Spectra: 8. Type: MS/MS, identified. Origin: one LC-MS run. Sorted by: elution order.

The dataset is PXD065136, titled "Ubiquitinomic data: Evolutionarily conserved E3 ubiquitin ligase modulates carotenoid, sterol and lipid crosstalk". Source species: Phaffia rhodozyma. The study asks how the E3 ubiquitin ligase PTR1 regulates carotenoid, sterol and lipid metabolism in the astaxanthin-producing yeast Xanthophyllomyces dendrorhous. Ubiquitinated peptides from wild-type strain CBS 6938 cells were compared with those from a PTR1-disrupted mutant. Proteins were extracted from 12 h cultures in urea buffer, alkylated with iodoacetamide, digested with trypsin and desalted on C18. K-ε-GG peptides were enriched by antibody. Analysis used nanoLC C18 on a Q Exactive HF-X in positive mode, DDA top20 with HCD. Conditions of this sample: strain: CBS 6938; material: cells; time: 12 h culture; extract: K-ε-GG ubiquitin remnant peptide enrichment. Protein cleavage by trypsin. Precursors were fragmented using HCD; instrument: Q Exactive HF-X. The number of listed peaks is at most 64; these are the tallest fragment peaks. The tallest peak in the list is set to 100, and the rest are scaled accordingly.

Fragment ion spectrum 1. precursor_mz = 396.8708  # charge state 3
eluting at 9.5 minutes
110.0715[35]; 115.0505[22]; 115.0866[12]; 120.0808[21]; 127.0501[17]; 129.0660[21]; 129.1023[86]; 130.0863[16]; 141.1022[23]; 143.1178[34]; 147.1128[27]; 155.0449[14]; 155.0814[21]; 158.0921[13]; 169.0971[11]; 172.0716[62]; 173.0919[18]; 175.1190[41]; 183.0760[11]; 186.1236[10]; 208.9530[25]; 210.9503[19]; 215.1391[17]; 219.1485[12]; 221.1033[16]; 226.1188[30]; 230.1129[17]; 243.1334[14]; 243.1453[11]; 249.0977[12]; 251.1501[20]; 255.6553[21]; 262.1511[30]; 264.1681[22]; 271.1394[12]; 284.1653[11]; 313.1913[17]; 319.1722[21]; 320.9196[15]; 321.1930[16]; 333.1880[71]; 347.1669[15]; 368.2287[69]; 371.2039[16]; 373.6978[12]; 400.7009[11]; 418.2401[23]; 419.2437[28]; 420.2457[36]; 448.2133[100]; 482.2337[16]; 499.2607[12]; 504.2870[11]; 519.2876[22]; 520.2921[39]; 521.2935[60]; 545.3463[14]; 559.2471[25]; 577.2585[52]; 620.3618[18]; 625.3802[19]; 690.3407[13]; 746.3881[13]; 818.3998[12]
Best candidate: EALEAGNK[+114.0429]SR
P(correct): 90%
Not ruled out: none close
Fragment annotation:
110.0715[35] = none; 115.0505[22] = none; 115.0866[12] = none; 120.0808[21] = none; 127.0501[17] = none; 129.0660[21] = none; 129.1023[86] = none; 130.0863[16] = none; 141.1022[23] = none; 143.1178[34] = none; 147.1128[27] = none; 155.0449[14] = none; 155.0814[21] = none; 158.0921[13] = y1-NH3; 169.0971[11] = none; 172.0716[62] = none; 173.0919[18] = a2; 175.1190[41] = y1; 183.0760[11] = b2-H2O; 186.1236[10] = none; 208.9530[25] = none; 210.9503[19] = none; 215.1391[17] = none; 219.1485[12] = none; 221.1033[16] = none; 226.1188[30] = none; 230.1129[17] = none; 243.1334[14] = none; 243.1453[11] = none; 249.0977[12] = none; 251.1501[20] = none; 255.6553[21] = none; 262.1511[30] = y2; 264.1681[22] = none; 271.1394[12] = none; 284.1653[11] = none; 313.1913[17] = none; 319.1722[21] = none; 320.9196[15] = none; 321.1930[16] = none; 333.1880[71] = none; 347.1669[15] = none; 368.2287[69] = none; 371.2039[16] = none; 373.6978[12] = y6++; 400.7009[11] = none; 418.2401[23] = none; 419.2437[28] = none; 420.2457[36] = none; 448.2133[100] = none; 482.2337[16] = none; 499.2607[12] = none; 504.2870[11] = y3; 519.2876[22] = none; 520.2921[39] = none; 521.2935[60] = none; 545.3463[14] = none; 559.2471[25] = none; 577.2585[52] = none; 620.3618[18] = none; 625.3802[19] = none; 690.3407[13] = none; 746.3881[13] = y6; 818.3998[12] = none

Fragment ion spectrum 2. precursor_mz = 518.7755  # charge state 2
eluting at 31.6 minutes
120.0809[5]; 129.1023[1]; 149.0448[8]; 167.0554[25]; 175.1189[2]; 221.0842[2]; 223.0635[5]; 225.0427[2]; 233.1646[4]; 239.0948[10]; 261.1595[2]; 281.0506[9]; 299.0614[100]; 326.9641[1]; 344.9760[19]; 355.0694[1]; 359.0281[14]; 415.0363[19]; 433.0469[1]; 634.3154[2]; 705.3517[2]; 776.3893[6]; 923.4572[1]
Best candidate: LFAATTQER
P(correct): 90%
Not ruled out: none close
Fragment annotation:
120.0809[5] = Imm-F; 129.1023[1] = none; 149.0448[8] = none; 167.0554[25] = none; 175.1189[2] = y1; 221.0842[2] = none; 223.0635[5] = none; 225.0427[2] = none; 233.1646[4] = a2; 239.0948[10] = none; 261.1595[2] = b2; 281.0506[9] = none; 299.0614[100] = none; 326.9641[1] = none; 344.9760[19] = none; 355.0694[1] = none; 359.0281[14] = none; 415.0363[19] = none; 433.0469[1] = none; 634.3154[2] = y5; 705.3517[2] = y6; 776.3893[6] = y7; 923.4572[1] = y8

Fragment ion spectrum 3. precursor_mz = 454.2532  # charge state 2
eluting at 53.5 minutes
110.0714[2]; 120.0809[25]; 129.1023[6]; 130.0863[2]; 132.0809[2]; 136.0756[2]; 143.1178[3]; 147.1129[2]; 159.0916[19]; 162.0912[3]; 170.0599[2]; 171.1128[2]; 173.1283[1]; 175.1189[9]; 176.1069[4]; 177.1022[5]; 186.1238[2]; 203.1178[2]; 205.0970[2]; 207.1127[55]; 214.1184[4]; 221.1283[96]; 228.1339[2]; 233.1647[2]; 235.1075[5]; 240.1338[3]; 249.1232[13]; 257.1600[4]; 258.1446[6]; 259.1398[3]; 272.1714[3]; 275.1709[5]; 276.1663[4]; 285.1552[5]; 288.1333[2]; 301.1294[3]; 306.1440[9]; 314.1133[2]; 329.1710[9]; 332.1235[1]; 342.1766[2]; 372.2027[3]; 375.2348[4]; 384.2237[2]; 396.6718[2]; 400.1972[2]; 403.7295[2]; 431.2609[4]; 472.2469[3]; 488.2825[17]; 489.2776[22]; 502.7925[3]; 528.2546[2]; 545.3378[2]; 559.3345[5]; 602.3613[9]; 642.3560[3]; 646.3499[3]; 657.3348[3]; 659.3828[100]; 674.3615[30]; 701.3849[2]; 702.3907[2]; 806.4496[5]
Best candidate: TFGINVTR
P(correct): 99%
Not ruled out: none close
Fragment annotation:
110.0714[2] = none; 120.0809[25] = Imm-F; 129.1023[6] = none; 130.0863[2] = none; 132.0809[2] = none; 136.0756[2] = none; 143.1178[3] = internal GI-CO; 147.1129[2] = none; 159.0916[19] = none; 162.0912[3] = none; 170.0599[2] = none; 171.1128[2] = internal GI; 173.1283[1] = none; 175.1189[9] = y1; 176.1069[4] = none; 177.1022[5] = internal FG-CO; 186.1238[2] = internal NV-CO; 203.1178[2] = none; 205.0970[2] = internal FG; 207.1127[55] = none; 214.1184[4] = internal NV; 221.1283[96] = a2; 228.1339[2] = internal IN; 233.1647[2] = none; 235.1075[5] = none; 240.1338[3] = none; 249.1232[13] = b2; 257.1600[4] = none; 258.1446[6] = none; 259.1398[3] = y2-NH3; 272.1714[3] = none; 275.1709[5] = none; 276.1663[4] = y2; 285.1552[5] = internal GIN; 288.1333[2] = b3-H2O; 301.1294[3] = none; 306.1440[9] = b3; 314.1133[2] = none; 329.1710[9] = none; 332.1235[1] = none; 342.1766[2] = none; 372.2027[3] = none; 375.2348[4] = y3; 384.2237[2] = internal GINV; 396.6718[2] = none; 400.1972[2] = none; 403.7295[2] = y7++; 431.2609[4] = none; 472.2469[3] = y4-NH3; 488.2825[17] = none; 489.2776[22] = y4; 502.7925[3] = none; 528.2546[2] = none; 545.3378[2] = none; 559.3345[5] = none; 602.3613[9] = y5; 642.3560[3] = y6-NH3; 646.3499[3] = none; 657.3348[3] = none; 659.3828[100] = y6; 674.3615[30] = none; 701.3849[2] = none; 702.3907[2] = none; 806.4496[5] = y7

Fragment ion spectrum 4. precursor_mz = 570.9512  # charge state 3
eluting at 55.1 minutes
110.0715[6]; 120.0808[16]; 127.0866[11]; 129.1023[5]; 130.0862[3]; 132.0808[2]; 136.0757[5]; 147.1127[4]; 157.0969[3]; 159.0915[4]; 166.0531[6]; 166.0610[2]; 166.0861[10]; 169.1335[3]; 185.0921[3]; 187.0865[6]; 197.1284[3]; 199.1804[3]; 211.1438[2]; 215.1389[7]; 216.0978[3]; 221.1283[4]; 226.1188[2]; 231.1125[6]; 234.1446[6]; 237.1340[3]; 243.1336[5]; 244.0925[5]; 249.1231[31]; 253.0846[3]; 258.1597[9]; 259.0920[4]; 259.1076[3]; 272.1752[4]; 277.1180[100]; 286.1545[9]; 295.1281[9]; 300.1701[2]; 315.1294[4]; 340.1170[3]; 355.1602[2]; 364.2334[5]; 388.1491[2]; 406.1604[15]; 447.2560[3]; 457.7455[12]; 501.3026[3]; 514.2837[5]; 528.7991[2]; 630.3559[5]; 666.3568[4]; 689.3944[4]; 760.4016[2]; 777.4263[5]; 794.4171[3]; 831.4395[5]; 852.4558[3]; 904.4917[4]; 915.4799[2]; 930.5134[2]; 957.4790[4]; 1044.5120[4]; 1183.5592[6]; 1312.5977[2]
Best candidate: VWLESDEYK[+114.0429]NVSK
P(correct): 90%
Not ruled out: none close
Fragment annotation:
110.0715[6] = none; 120.0808[16] = none; 127.0866[11] = none; 129.1023[5] = y1-H2O; 130.0862[3] = y1-NH3; 132.0808[2] = none; 136.0757[5] = Imm-Y; 147.1127[4] = y1; 157.0969[3] = none; 159.0915[4] = Imm-W; 166.0531[6] = none; 166.0610[2] = none; 166.0861[10] = none; 169.1335[3] = none; 185.0921[3] = none; 187.0865[6] = none; 197.1284[3] = none; 199.1804[3] = none; 211.1438[2] = none; 215.1389[7] = none; 216.0978[3] = none; 221.1283[4] = none; 226.1188[2] = none; 231.1125[6] = none; 234.1446[6] = y2; 237.1340[3] = none; 243.1336[5] = none; 244.0925[5] = none; 249.1231[31] = none; 253.0846[3] = none; 258.1597[9] = a2; 259.0920[4] = none; 259.1076[3] = none; 272.1752[4] = none; 277.1180[100] = none; 286.1545[9] = b2; 295.1281[9] = none; 300.1701[2] = none; 315.1294[4] = none; 340.1170[3] = none; 355.1602[2] = none; 364.2334[5] = none; 388.1491[2] = none; 406.1604[15] = none; 447.2560[3] = y4; 457.7455[12] = none; 501.3026[3] = none; 514.2837[5] = none; 528.7991[2] = none; 630.3559[5] = none; 666.3568[4] = none; 689.3944[4] = y5; 760.4016[2] = none; 777.4263[5] = none; 794.4171[3] = none; 831.4395[5] = none; 852.4558[3] = y6; 904.4917[4] = none; 915.4799[2] = none; 930.5134[2] = none; 957.4790[4] = none; 1044.5120[4] = none; 1183.5592[6] = y9; 1312.5977[2] = y10

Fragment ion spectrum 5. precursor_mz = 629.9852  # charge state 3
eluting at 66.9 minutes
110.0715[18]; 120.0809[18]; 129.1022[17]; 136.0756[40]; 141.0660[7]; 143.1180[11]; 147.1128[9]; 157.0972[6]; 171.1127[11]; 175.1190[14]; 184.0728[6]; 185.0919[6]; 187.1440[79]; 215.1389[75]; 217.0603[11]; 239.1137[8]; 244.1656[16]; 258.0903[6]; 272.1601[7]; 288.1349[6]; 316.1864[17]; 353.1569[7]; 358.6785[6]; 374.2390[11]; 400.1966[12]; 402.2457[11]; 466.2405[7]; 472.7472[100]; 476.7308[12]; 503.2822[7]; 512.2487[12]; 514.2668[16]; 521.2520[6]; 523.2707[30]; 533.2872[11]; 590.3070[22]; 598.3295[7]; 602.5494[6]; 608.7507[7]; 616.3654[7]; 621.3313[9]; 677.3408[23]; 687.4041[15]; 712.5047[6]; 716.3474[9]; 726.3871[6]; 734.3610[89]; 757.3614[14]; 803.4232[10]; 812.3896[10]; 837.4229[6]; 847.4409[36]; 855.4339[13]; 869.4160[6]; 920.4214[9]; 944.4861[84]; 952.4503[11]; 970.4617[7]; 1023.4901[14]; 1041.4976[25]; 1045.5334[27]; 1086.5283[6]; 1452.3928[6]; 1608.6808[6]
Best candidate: YVHPSEVGTAIGSGMGGIR
P(correct): 99%
Not ruled out: none close
Fragment annotation:
110.0715[18] = Imm-H; 120.0809[18] = none; 129.1022[17] = none; 136.0756[40] = Imm-Y; 141.0660[7] = none; 143.1180[11] = none; 147.1128[9] = none; 157.0972[6] = none; 171.1127[11] = none; 175.1190[14] = y1; 184.0728[6] = none; 185.0919[6] = none; 187.1440[79] = none; 215.1389[75] = none; 217.0603[11] = none; 239.1137[8] = none; 244.1656[16] = none; 258.0903[6] = none; 272.1601[7] = none; 288.1349[6] = none; 316.1864[17] = none; 353.1569[7] = none; 358.6785[6] = y8-H2O++; 374.2390[11] = none; 400.1966[12] = b3; 402.2457[11] = y4; 466.2405[7] = none; 472.7472[100] = none; 476.7308[12] = b9-H2O++; 503.2822[7] = none; 512.2487[12] = b10-H2O++; 514.2668[16] = none; 521.2520[6] = b10++; 523.2707[30] = none; 533.2872[11] = y5; 590.3070[22] = y6; 598.3295[7] = none; 602.5494[6] = none; 608.7507[7] = none; 616.3654[7] = none; 621.3313[9] = none; 677.3408[23] = y7; 687.4041[15] = none; 712.5047[6] = none; 716.3474[9] = y8-H2O; 726.3871[6] = none; 734.3610[89] = y8; 757.3614[14] = none; 803.4232[10] = none; 812.3896[10] = b7; 837.4229[6] = none; 847.4409[36] = y9; 855.4339[13] = none; 869.4160[6] = b8; 920.4214[9] = none; 944.4861[84] = none; 952.4503[11] = b9-H2O; 970.4617[7] = b9; 1023.4901[14] = b10-H2O; 1041.4976[25] = b10; 1045.5334[27] = none; 1086.5283[6] = none; 1452.3928[6] = none; 1608.6808[6] = none
Likely co-fragmented peptide: TLTPC[+57.0215]ALELGGK (2+), giving y1 147.1128, b2 215.1389, b3 316.1864, y4 374.2390, y5 503.2822, y6 616.3654, y7 687.4041, y9 944.4861, y10 1045.5334

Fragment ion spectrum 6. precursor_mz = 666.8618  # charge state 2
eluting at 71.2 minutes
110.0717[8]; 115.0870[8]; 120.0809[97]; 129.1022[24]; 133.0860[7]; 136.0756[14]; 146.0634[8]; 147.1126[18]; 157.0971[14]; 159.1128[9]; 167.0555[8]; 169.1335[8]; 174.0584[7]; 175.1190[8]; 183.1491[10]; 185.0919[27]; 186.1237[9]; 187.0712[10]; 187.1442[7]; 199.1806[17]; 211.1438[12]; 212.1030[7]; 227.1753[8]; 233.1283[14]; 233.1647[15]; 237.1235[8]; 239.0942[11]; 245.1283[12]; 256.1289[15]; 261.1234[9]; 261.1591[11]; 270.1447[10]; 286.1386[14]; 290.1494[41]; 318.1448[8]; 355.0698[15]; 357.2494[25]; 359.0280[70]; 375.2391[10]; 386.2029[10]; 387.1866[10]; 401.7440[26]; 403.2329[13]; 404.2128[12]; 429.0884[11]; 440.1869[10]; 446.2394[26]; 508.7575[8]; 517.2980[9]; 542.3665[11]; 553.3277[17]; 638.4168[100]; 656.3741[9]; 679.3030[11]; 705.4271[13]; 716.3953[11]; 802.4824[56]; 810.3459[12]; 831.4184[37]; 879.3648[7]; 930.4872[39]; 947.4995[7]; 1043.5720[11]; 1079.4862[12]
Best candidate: AAFLVDQAIQEK
P(correct): 99%
Not ruled out: none close
Fragment annotation:
110.0717[8] = none; 115.0870[8] = a2; 120.0809[97] = Imm-F; 129.1022[24] = y1-H2O; 133.0860[7] = none; 136.0756[14] = none; 146.0634[8] = none; 147.1126[18] = y1; 157.0971[14] = none; 159.1128[9] = none; 167.0555[8] = none; 169.1335[8] = none; 174.0584[7] = none; 175.1190[8] = none; 183.1491[10] = none; 185.0919[27] = none; 186.1237[9] = none; 187.0712[10] = none; 187.1442[7] = none; 199.1806[17] = none; 211.1438[12] = none; 212.1030[7] = none; 227.1753[8] = none; 233.1283[14] = none; 233.1647[15] = none; 237.1235[8] = none; 239.0942[11] = none; 245.1283[12] = none; 256.1289[15] = none; 261.1234[9] = none; 261.1591[11] = none; 270.1447[10] = none; 286.1386[14] = none; 290.1494[41] = b3; 318.1448[8] = none; 355.0698[15] = none; 357.2494[25] = none; 359.0280[70] = none; 375.2391[10] = a4; 386.2029[10] = y3-H2O; 387.1866[10] = y3-NH3; 401.7440[26] = none; 403.2329[13] = b4; 404.2128[12] = y3; 429.0884[11] = none; 440.1869[10] = none; 446.2394[26] = none; 508.7575[8] = none; 517.2980[9] = y4; 542.3665[11] = none; 553.3277[17] = none; 638.4168[100] = none; 656.3741[9] = none; 679.3030[11] = none; 705.4271[13] = none; 716.3953[11] = y6; 802.4824[56] = none; 810.3459[12] = none; 831.4184[37] = y7; 879.3648[7] = none; 930.4872[39] = y8; 947.4995[7] = none; 1043.5720[11] = y9; 1079.4862[12] = none
Likely co-fragmented peptide: SPAPDPNMSLSVPYGKPLK (3+), giving b2 185.0919, b3 256.1289, y3 357.2494, y5 542.3665, b7 679.3030, y6 705.4271, y7 802.4824, b8 810.3459

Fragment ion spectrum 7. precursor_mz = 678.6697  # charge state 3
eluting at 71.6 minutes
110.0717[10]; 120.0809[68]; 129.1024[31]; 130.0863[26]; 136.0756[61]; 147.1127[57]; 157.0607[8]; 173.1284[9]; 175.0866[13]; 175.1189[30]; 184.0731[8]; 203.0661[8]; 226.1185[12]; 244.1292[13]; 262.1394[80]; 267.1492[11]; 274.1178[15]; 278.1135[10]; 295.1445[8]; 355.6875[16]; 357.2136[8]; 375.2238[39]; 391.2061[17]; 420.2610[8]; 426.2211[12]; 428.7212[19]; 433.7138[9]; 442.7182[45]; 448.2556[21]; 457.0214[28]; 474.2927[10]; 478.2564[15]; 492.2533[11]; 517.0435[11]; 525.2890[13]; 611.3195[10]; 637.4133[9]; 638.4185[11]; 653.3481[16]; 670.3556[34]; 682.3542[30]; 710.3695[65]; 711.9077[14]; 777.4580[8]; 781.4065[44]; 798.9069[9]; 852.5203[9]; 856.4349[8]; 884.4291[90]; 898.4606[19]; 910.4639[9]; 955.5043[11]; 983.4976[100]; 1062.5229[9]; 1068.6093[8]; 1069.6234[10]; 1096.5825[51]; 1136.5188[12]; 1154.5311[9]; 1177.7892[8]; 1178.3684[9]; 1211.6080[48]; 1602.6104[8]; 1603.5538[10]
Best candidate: GSFFYGHALSSVAGGAVNHR
P(correct): 90%
Not ruled out: none close
Fragment annotation:
110.0717[10] = Imm-H; 120.0809[68] = Imm-F; 129.1024[31] = none; 130.0863[26] = none; 136.0756[61] = Imm-Y; 147.1127[57] = none; 157.0607[8] = none; 173.1284[9] = none; 175.0866[13] = none; 175.1189[30] = y1; 184.0731[8] = none; 203.0661[8] = none; 226.1185[12] = none; 244.1292[13] = none; 262.1394[80] = none; 267.1492[11] = none; 274.1178[15] = b3-H2O; 278.1135[10] = none; 295.1445[8] = none; 355.6875[16] = y7++; 357.2136[8] = none; 375.2238[39] = none; 391.2061[17] = y8++; 420.2610[8] = none; 426.2211[12] = y3; 428.7212[19] = none; 433.7138[9] = none; 442.7182[45] = none; 448.2556[21] = none; 457.0214[28] = none; 474.2927[10] = none; 478.2564[15] = none; 492.2533[11] = none; 517.0435[11] = none; 525.2890[13] = y4; 611.3195[10] = y13-NH3++; 637.4133[9] = none; 638.4185[11] = none; 653.3481[16] = y6; 670.3556[34] = none; 682.3542[30] = none; 710.3695[65] = y7; 711.9077[14] = none; 777.4580[8] = none; 781.4065[44] = y8; 798.9069[9] = none; 852.5203[9] = none; 856.4349[8] = none; 884.4291[90] = none; 898.4606[19] = none; 910.4639[9] = none; 955.5043[11] = none; 983.4976[100] = none; 1062.5229[9] = none; 1068.6093[8] = none; 1069.6234[10] = none; 1096.5825[51] = none; 1136.5188[12] = b11-H2O; 1154.5311[9] = b11; 1177.7892[8] = none; 1178.3684[9] = none; 1211.6080[48] = none; 1602.6104[8] = none; 1603.5538[10] = none

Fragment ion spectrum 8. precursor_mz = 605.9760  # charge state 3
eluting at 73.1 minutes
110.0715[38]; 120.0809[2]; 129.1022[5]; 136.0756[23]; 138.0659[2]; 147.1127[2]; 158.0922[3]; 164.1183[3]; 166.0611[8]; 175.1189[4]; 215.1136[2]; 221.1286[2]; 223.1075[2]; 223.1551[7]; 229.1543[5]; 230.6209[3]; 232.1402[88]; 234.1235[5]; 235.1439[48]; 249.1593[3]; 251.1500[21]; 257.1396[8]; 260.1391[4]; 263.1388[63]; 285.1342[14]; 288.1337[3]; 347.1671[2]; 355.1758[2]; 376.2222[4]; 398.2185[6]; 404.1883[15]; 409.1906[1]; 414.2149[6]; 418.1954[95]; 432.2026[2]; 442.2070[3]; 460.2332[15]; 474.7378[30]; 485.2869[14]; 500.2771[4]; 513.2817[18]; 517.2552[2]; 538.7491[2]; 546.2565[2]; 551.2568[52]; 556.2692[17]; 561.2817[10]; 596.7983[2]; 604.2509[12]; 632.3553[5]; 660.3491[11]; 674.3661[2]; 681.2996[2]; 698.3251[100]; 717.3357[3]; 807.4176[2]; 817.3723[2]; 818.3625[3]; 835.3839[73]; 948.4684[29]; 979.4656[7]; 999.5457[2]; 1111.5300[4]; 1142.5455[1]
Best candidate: TWKPTLGEDNLTPMGR
P(correct): 90%
Not ruled out: none close
Fragment annotation:
110.0715[38] = none; 120.0809[2] = none; 129.1022[5] = none; 136.0756[23] = none; 138.0659[2] = none; 147.1127[2] = none; 158.0922[3] = y1-NH3; 164.1183[3] = none; 166.0611[8] = none; 175.1189[4] = y1; 215.1136[2] = y2-NH3; 221.1286[2] = none; 223.1075[2] = none; 223.1551[7] = none; 229.1543[5] = none; 230.6209[3] = y4++; 232.1402[88] = y2; 234.1235[5] = none; 235.1439[48] = none; 249.1593[3] = none; 251.1500[21] = none; 257.1396[8] = none; 260.1391[4] = a2; 263.1388[63] = none; 285.1342[14] = none; 288.1337[3] = b2; 347.1671[2] = none; 355.1758[2] = none; 376.2222[4] = none; 398.2185[6] = b3-H2O; 404.1883[15] = none; 409.1906[1] = none; 414.2149[6] = none; 418.1954[95] = none; 432.2026[2] = none; 442.2070[3] = none; 460.2332[15] = y4; 474.7378[30] = none; 485.2869[14] = a4; 500.2771[4] = none; 513.2817[18] = b4; 517.2552[2] = none; 538.7491[2] = none; 546.2565[2] = none; 551.2568[52] = none; 556.2692[17] = none; 561.2817[10] = y5; 596.7983[2] = none; 604.2509[12] = none; 632.3553[5] = none; 660.3491[11] = none; 674.3661[2] = y6; 681.2996[2] = none; 698.3251[100] = none; 717.3357[3] = none; 807.4176[2] = none; 817.3723[2] = none; 818.3625[3] = none; 835.3839[73] = none; 948.4684[29] = none; 979.4656[7] = none; 999.5457[2] = none; 1111.5300[4] = none; 1142.5455[1] = b10